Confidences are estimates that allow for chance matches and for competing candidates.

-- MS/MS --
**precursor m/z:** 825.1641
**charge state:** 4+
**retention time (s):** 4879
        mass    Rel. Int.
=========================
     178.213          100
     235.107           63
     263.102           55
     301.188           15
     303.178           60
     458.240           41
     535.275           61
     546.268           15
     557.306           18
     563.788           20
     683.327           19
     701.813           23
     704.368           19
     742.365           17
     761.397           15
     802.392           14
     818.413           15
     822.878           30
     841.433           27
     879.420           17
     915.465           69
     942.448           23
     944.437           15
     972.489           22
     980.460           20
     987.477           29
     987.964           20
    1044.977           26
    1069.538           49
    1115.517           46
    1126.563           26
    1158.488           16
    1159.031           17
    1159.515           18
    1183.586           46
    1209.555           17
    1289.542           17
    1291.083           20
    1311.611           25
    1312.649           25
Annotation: {"y3": 301.188, "y10^2+": 458.240, "y12^2+": 535.275, "y6": 557.306, "y13^2+": 563.788, "y7": 704.368, "b5": 742.365, "y8": 761.397, "y9": 818.413, "b6": 841.433, "y10": 915.465, "y11": 972.489, "y12": 1069.538, "b8": 1115.517, "y13": 1126.563, "y14": 1183.586}
Proposed peptide: K(+114.04)ELEQVC(+57.02)NPIISGLYQGAGGPGPGGFGAQGPK
Estimated probability: 90%
Chemical formula: C144H225N41O46S
Precursor error: +0.8 ppm
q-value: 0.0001
From protein: Heat shock 70 kDa protein 1A (HSPA1A, P0DMV8)
Position in protein: 597-628
Protein's organism: Homo sapiens
Measured neutral mass: 3296.627 Da
Residues whose order the peaks leave open: K1-Q5, C7-N8, P9-A18, G27-Q29, G30-K32

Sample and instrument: This one is from Homo sapiens. The sample: strain: HEK293T; material: cells; genotype: mysterin RING finger and RZ finger mutant (H4014N/H4509A) overexpression; extract: K-ε-GG ubiquitin remnant peptide enrichment. Protein digestion was performed with trypsin. MS/MS on Orbitrap Fusion Lumos, fragmentation by HCD.